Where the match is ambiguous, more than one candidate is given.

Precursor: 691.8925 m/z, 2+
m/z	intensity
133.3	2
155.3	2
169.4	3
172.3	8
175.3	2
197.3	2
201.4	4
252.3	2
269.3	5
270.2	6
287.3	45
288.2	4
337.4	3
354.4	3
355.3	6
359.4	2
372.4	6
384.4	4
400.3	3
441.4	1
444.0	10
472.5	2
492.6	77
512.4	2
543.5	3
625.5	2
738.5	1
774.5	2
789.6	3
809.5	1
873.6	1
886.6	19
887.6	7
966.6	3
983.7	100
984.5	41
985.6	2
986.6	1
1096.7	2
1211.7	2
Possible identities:
  GNDIPPVFAIIAR: tentative, 50%
  GNDLPPVFAIIAR: tentative, 50%
Ions assigned (first sequence): 359.4 y3, 472.5 y4, 543.5 y5, 789.6 y7, 886.6 y8, 444.0 y8++, 983.7 y9, 492.6 y9++, 172.3 b2, 287.3 b3, 400.3 b4, 966.6 y9-NH3, 269.3 b3-H2O, 270.2 b3-NH3, 372.4 a4, 887.6 y8 M+1, 984.5 y9 M+1

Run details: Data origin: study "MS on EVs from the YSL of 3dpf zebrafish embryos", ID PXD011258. The sample was prepared from Danio rerio. The sample: material: extracellular vesicles. Digestion protease: trypsin. Spectra were acquired by HCD fragmentation; the instrument was LTQ Orbitrap. Expect fragment mass errors of up to 0.5 m/z.